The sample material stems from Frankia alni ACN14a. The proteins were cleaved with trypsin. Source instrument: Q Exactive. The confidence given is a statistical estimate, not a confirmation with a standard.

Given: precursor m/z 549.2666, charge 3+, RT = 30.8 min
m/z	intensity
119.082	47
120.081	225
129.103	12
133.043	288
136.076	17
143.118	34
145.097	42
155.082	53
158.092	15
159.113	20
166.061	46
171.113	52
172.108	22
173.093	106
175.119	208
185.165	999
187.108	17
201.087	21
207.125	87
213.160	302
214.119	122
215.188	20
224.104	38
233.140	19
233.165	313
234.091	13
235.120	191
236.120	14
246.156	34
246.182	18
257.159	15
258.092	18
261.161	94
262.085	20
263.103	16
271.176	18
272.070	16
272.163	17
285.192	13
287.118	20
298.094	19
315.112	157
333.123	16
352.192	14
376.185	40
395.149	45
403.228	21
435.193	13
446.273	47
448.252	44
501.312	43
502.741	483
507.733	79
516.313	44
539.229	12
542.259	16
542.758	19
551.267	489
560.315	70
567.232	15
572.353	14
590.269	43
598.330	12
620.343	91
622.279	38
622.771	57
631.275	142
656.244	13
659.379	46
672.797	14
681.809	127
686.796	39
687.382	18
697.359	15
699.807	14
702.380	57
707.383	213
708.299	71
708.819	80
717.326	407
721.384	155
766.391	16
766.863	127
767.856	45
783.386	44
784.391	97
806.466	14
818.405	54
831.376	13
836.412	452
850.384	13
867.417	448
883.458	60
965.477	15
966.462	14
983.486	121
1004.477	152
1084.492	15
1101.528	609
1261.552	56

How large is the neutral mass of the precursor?
Neutral mass: 1644.778 Da; formula: (m/z − 1.00728) × 3.

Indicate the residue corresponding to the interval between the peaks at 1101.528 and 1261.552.
Delta = 160.024; match: cysteine (C) with carbamidomethylation (residue mass 160.031).

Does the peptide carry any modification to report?
Yes, this peptide carries carbamidomethylation on C5 and carbamidomethylation on C8.

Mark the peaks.
m/z 175.119: y1
m/z 246.156: y2
m/z 446.273: y4
m/z 560.315: y5
m/z 707.383: y6
m/z 867.417: y7
m/z 1004.477: y8
m/z 502.741: y8++
m/z 1101.528: y9
m/z 551.267: y9++
m/z 1261.552: y10
m/z 681.809: y11++
m/z 717.326: y12++
m/z 766.863: y13++
m/z 213.160: b2
m/z 158.092: y1-NH3
m/z 850.384: y7-NH3
m/z 1084.492: y9-NH3
m/z 542.259: y9-H2O++
m/z 542.758: y9-NH3++
m/z 622.279: y10-H2O++
m/z 622.771: y10-NH3++
m/z 672.797: y11-H2O++
m/z 708.819: y12-NH3++
m/z 185.165: a2
m/z 143.118: internal VA-CO
m/z 145.097: internal AT-CO
m/z 155.082: internal AT-H2O
m/z 171.113: internal VA
m/z 173.093: internal AT
m/z 207.125: internal PH-CO
m/z 234.091: internal TC[+57.0215]-CO
m/z 235.120: internal PH
m/z 258.092: internal C[+57.0215]P
m/z 262.085: internal TC[+57.0215]
m/z 272.163: internal VAT
m/z 315.112: internal ATC[+57.0215]-H2O
m/z 333.123: internal ATC[+57.0215]
m/z 395.149: internal C[+57.0215]PH
m/z 120.081: immonium F
m/z 133.043: immonium C(cam)
m/z 236.120: internal PH 13C

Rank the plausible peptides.
IVATC[+57.0215]PHC[+57.0215]FNSLAR (90%)
Probably mixed in: SVHHEPGSLADIVER, charge 3, m/z 549.28; its peaks: b2 187.108, y3 403.228, y4 516.313, b5 590.269, y6 702.380, b8 831.376